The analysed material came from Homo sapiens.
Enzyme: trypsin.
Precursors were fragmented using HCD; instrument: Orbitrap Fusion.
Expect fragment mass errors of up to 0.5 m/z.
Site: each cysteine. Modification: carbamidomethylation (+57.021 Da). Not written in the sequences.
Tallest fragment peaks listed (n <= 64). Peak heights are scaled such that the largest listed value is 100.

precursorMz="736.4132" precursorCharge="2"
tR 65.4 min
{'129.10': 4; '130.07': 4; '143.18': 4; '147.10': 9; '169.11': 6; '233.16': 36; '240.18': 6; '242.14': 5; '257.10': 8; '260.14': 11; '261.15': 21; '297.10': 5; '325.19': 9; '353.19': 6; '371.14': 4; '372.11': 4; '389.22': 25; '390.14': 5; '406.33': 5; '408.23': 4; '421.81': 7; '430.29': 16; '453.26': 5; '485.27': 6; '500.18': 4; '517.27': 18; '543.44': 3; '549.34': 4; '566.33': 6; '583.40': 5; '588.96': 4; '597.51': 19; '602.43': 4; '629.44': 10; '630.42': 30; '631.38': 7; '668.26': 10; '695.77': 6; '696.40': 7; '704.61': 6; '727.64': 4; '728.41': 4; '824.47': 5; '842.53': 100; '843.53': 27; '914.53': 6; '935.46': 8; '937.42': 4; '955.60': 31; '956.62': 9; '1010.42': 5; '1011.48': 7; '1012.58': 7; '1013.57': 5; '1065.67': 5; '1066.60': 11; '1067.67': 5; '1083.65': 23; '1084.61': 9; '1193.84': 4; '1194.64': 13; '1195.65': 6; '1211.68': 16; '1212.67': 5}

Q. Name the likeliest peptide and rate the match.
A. M[Oxidation]LQQLPDSIGLLK
P(correct): 99%

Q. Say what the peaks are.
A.
147.10	y1
260.14	y2
430.29	y4
543.44	y5
842.53	y8
421.81	y8(2+)
955.60	y9
1083.65	y10
1211.68	y11
261.15	b2
389.22	b3
517.27	b4
1212.67	b11
129.10	y1-H2O
130.07	y1-NH3
242.14	y2-H2O
728.41	y7-NH3
1065.67	y10-H2O
1066.60	y10-NH3
597.51	y11-H2O(2+)
371.14	b3-H2O
372.11	b3-NH3
500.18	b4-NH3
1194.64	b11-H2O
233.16	a2
602.43	a5
630.42	y6 or b5
390.14	b3 M+1
843.53	y8 M+1
956.62	y9 M+1
1067.67	y10-NH3 M+1
1084.61	y10 M+1